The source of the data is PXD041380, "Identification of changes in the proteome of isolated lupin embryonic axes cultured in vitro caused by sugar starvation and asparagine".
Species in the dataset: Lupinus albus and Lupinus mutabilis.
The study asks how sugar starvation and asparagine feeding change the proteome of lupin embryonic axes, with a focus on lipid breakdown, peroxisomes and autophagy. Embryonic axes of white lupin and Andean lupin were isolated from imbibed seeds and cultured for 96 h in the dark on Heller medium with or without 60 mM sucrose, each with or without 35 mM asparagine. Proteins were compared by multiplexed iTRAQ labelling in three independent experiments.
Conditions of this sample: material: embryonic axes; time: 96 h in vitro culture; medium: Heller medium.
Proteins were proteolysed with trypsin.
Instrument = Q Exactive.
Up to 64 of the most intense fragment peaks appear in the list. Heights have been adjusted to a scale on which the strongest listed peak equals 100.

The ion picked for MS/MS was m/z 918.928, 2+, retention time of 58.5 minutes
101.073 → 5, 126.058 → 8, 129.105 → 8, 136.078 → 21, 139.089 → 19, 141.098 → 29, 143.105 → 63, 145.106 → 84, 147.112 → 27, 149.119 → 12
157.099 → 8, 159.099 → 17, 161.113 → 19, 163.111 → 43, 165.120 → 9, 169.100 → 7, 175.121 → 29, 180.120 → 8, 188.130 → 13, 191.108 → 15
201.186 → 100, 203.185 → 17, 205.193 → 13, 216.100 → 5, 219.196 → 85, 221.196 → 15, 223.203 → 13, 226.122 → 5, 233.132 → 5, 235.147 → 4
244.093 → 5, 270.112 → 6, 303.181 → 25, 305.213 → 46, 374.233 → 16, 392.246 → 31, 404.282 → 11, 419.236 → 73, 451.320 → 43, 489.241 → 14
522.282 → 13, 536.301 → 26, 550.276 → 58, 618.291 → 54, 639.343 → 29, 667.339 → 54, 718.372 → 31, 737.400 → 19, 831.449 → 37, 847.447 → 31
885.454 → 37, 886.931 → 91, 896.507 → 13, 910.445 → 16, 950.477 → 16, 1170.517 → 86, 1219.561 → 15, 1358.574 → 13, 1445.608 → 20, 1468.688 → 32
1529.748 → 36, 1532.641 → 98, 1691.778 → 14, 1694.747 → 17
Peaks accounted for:
m/z 1170.517: y10
m/z 618.291: y5
m/z 667.339: b4
m/z 305.213: cleaved tag
m/z 392.246: b1
m/z 639.343: a4
m/z 175.121: y1
m/z 536.301: b3
m/z 303.181: y2
m/z 1445.608: y13
m/z 950.477: b6
m/z 1219.561: b9
m/z 489.241: y4
m/z 1358.574: y12
Rank 1: (itraq8)-SSGMPWPGDEGEQR - 99%
Mods: an iTRAQ 8-plex tag on the N-terminus; Molecular formula: C70[13C]7H117N22[15N]O27S; Calculated monoisotopic mass: 1835.8415 Da; Matched intensity: 25%; Bonds covered: 9 of 13; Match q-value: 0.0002; Observed mass: 1835.841 Da